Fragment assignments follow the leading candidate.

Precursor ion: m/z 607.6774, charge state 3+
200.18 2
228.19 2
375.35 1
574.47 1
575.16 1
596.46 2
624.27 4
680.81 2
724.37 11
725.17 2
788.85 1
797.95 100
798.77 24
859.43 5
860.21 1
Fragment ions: y11(2+) (624.27), y12(2+) +L (680.81), y13(2+) +S (724.37), b2 +NI (228.19), a2 (200.18)
Likeliest peptide: NIFSLVDELGLKPFTK [90%]
Monoisotopic mass: 1820.0084 Da
Error: +1.1 ppm
Cleavages seen: 4 of 15
Observed mass: 1820.010 Da
Order not fixed by the main ion series: N1-I2, V6-K16

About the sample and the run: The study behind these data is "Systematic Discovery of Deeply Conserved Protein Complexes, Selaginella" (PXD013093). The biological source of the sample is Selaginella moellendorffii. Conditions of this sample: run type: fraction series; material: green tissue; extract: native protein extract, size exclusion chromatography; fraction: SEC fraction 20. The enzyme used for digestion was trypsin. Run on Orbitrap Fusion Lumos. The fragment scans are low resolution (about ±0.5 m/z).